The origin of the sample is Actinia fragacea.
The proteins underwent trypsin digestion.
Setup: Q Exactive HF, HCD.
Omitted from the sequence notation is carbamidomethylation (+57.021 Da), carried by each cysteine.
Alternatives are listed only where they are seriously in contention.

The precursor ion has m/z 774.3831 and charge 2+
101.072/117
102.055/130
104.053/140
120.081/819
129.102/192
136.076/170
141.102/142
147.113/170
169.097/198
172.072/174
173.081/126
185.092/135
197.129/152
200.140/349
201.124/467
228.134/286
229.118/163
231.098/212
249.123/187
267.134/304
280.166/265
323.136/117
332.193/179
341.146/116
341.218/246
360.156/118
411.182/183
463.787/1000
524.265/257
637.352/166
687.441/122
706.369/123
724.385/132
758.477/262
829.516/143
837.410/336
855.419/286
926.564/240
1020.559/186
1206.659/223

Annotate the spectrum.
267.134 → y2
411.182 → b3
524.265 → b4
637.352 → b5
724.385 → b6
855.419 → b7
102.055 → y1-H2O
249.123 → y2-H2O
706.369 → b6-H2O
837.410 → b7-H2O
104.053 → Imm-M
120.081 → Imm-F

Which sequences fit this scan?
ICHLLSMPVTEFT 99%

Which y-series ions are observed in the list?
y2.

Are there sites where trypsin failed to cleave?
No missed sites.

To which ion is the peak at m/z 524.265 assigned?
m/z 524.265 is labelled b4, which refers to the first 4 residues (ICHL), charge 1+.

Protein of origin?
Myosin-10-like (LOC116307794, A0A6P8J216, Actinia tenebrosa), residues 378 to 390.